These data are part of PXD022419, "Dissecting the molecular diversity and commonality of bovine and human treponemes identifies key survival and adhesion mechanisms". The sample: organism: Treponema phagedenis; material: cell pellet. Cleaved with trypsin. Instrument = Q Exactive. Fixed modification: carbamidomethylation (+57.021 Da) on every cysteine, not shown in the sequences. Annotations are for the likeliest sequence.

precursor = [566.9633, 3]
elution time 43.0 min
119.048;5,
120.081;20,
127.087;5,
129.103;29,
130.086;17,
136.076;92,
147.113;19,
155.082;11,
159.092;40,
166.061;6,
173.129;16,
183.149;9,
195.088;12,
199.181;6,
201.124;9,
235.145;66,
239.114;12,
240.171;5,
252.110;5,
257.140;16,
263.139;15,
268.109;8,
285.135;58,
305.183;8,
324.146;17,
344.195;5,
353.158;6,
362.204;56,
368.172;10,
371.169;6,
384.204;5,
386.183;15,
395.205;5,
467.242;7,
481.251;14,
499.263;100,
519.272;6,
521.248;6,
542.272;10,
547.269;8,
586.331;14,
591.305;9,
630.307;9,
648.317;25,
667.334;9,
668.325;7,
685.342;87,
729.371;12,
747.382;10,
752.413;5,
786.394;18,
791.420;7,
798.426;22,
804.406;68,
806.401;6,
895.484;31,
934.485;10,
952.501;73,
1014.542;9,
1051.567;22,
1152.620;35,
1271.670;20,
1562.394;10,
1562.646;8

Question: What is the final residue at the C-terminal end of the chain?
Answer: K, that is, lysine.

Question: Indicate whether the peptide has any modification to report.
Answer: None.

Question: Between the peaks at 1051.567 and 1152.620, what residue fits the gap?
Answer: That is a gap of 101.053, so it matches threonine (T) (residue mass 101.048).

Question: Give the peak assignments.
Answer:
147.113: y1
305.183: y3
362.204: y4
499.263: y5
685.342: y6
798.426: y7
895.484: y8
952.501: y9
1051.567: y10
1152.620: y11
263.139: b2
547.269: b4
648.317: b5
747.382: b6
804.406: b7
1014.542: b9
129.103: y1-18
130.086: y1-17
344.195: y4-18
481.251: y5-18
667.334: y6-18
934.485: y9-18
1271.670: y12-18
630.307: b5-18
729.371: b6-18
786.394: b7-18
235.145: a2
519.272: a4
127.087: internal GP-28
155.082: internal GP
173.129: internal TV-28
195.088: internal HG
201.124: internal TV
239.114: internal HT
252.110: internal HGG
257.140: internal FH-28
285.135: internal FH
324.146: internal WH
353.158: internal HGGT
368.172: internal FHT-18
384.204: internal VFH
386.183: internal FHT
395.205: internal HTVG
591.305: internal PIWHG
120.081: immonium F
136.076: immonium Y
159.092: immonium W

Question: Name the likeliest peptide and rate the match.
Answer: YVFHTVGPIWHGGTK
Reliability: firm, 99%
Alternative assignments: none close

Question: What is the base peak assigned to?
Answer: The peak at m/z 499.263 belongs to y5, i.e. the last 5 residues (HGGTK), charge 1+.